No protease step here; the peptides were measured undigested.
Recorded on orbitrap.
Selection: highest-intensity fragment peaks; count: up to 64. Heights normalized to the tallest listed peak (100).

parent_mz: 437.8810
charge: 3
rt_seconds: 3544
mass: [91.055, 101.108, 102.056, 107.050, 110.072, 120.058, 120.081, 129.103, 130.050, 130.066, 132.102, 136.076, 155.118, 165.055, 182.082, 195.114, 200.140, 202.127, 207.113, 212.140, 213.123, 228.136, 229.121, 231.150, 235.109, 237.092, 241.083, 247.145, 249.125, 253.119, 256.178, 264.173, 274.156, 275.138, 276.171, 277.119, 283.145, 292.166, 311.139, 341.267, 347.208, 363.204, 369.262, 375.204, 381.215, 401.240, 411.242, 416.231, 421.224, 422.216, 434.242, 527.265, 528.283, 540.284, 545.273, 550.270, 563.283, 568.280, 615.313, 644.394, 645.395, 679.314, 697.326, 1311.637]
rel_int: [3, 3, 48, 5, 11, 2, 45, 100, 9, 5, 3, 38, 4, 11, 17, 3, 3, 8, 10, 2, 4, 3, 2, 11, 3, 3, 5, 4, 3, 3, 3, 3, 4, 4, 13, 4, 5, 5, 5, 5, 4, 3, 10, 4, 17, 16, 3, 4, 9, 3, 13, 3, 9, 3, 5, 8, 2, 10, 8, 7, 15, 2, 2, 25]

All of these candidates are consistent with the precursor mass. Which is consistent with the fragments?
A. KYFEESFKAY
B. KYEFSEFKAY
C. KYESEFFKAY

A = KYFEESFKAY. Matched b and y fragment ions: 8 for A, 6 for B and 5 for C.

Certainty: 0.99
Peak labels: {"y1": 182.082, "y2": 253.119, "y3": 381.215, "y4": 528.283, "y5": 615.313, "b2": 292.166, "b4": 568.280, "b5": 697.326, "y2-18": 235.109, "y3-18": 363.204, "b2-18": 274.156, "b2-17": 275.138, "b3-18": 421.224, "b4-18": 550.270, "b5-18": 679.314, "a1": 101.108, "a2": 264.173, "a3": 411.242, "a4": 540.284, "p": 1311.637, "internal FKA": 347.208, "internal SFKA": 434.242, "imm E": 102.056, "imm F": 120.081, "imm Y": 136.076}